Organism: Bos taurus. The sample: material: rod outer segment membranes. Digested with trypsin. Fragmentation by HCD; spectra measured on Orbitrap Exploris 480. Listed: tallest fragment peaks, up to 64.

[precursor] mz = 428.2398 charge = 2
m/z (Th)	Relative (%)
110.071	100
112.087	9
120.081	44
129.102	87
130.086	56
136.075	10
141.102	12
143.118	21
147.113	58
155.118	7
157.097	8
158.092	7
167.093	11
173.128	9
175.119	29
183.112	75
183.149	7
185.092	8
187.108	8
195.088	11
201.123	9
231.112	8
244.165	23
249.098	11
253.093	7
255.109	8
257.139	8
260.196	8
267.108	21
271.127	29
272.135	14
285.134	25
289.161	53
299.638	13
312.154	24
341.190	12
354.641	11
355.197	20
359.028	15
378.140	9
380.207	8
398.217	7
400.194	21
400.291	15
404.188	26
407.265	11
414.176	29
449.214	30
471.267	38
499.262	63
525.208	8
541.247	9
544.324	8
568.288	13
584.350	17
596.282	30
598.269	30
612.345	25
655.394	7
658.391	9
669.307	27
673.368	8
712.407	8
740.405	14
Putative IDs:
#1 DVPHFLK [leaning, 80%]
Labelled peaks: 110.071 Imm-H; 120.081 Imm-F; 129.102 y(1)-H2O; 130.086 y(1)-NH3; 147.113 y(1); 187.108 a(2); 260.196 y(2); 312.154 b(3); 398.217 int(HFL); 407.265 y(3); 449.214 b(4); 544.324 y(4); 568.288 a(5); 596.282 b(5)